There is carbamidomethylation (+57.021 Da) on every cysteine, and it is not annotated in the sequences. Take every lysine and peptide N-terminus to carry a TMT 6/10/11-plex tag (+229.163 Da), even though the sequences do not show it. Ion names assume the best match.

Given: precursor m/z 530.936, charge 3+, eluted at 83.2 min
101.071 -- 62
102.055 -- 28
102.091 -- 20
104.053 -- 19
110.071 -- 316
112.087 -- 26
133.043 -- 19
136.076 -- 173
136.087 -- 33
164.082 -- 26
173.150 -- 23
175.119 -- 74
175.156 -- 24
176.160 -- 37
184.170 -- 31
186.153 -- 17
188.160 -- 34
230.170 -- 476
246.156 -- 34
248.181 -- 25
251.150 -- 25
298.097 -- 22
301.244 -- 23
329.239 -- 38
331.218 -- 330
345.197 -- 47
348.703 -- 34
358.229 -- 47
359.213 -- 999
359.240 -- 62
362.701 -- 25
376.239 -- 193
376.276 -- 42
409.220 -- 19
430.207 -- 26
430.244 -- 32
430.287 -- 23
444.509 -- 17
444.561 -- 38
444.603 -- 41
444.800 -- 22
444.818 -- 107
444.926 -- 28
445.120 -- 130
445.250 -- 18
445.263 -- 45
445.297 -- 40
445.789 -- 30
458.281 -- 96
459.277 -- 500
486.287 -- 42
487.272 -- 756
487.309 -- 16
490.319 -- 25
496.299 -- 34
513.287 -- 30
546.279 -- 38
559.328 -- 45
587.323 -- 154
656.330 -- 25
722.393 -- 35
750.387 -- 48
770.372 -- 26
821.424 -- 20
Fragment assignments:
- 175.119: y1 +R
- 246.156: y2 +A
- 359.240: y3 +L
- 496.299: y4 +H
- 656.330: y5 +C
- 770.372: y6 +N
- 329.239: b1 +V
- 458.281: b2 +E
- 587.323: b3 +E
- 750.387: b4 +Y
- 821.424: b5 +A
- 301.244: a1
- 430.287: a2
- 559.328: a3
- 722.393: a4
- 102.055: imm. E
- 110.071: imm. H
- 112.087: imm. R-17
- 133.043: imm. C(cam)
- 136.076: imm. Y
- 230.170: cleaved tag
Best candidate: VEEYANCHLAR (99%)
Modified residues: only the fixed ones; Chemical formula: C65[13C]4H108N19[15N]O21S; Share of listed intensity explained: 30%; Cleavages seen: 10 of 10; Protein's organism: Homo sapiens; Observed mass: 1589.786 Da

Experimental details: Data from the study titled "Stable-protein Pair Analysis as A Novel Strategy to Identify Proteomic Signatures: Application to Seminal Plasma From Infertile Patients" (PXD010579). The sample derives from Homo sapiens. Sample details: material: seminal plasma. Protease for the digest: trypsin. The mass spectrometer used was LTQ Orbitrap Velos, with HCD as the fragmentation method.